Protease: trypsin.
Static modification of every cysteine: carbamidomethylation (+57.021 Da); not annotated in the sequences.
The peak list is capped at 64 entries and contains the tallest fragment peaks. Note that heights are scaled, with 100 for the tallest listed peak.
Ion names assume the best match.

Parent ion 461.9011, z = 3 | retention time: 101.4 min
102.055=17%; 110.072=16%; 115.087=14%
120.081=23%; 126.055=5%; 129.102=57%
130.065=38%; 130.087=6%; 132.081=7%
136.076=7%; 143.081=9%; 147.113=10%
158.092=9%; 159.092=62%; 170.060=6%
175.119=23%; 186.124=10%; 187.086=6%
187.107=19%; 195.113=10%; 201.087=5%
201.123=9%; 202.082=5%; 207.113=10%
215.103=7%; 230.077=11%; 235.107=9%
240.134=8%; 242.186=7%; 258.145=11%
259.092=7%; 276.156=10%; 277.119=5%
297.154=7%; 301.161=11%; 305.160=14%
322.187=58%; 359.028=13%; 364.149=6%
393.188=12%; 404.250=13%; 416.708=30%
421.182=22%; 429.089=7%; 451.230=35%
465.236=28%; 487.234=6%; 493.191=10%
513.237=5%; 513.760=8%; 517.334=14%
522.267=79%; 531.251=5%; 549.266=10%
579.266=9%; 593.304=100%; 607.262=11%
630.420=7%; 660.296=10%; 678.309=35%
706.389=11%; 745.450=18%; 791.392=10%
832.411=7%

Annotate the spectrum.
175.119  y1 +R
322.187  y2 +F
451.230  y3 +E
522.267  y4 +A
593.304  y5 +A
297.154  y5^2+
706.389  y6 +I
186.124  b2 +GK
549.266  b5 +SFE
678.309  b6 +E
791.392  b7 +I
158.092  y1-17
305.160  y2-17
531.251  b5-18
660.296  b6-18
115.087  int. AA-28
143.081  int. AA
201.087  int. AE
207.113  int. SF-28
235.107  int. SF
259.092  int. EE
277.119  int. FE
364.149  int. SFE
493.191  int. SFEE
102.055  imm E
120.081  imm F

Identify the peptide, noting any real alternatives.
GKSFEEIAAEFR 99%
Likely also present: ETAHWKPPPWNDVDILKEK, 5+, precursor 461.44. Ions: y1 147.113, y2 276.156, y3 404.250, y4 517.334, y5 630.420, y6 745.450